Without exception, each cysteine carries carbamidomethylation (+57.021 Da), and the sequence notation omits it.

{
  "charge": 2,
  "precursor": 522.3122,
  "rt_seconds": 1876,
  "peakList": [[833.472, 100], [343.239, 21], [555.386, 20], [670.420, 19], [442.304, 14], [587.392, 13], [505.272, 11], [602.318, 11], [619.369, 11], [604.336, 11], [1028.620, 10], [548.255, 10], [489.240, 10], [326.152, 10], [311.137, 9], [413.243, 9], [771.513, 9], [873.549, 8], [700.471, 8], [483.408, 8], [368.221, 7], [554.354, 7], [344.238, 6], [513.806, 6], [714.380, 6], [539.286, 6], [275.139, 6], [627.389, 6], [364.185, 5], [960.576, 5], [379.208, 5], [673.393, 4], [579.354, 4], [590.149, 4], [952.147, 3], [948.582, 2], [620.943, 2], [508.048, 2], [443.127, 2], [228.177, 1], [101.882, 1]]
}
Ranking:
- LKTVLDQAR: 0.90
Modified residues: none; Monoisotopic mass: 1042.6135 Da; Backbone bonds with an ion: 4 of 8; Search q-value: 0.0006; Protein: V(D)J recombination-activating protein 1 (RAG1, P15918); Order not fixed by the main ion series: L1-T3, Q7-R9
Assignments: b3 at 343.239; b4 at 442.304; y4 at 489.240; precursor-NH3++ at 513.806; b5 at 555.386; y5 at 602.318; b6 at 670.420

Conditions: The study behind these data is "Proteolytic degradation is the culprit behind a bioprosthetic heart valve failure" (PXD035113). The sample derives from Homo sapiens. The enzyme used for digestion was trypsin. Instrument for these spectra: maXis.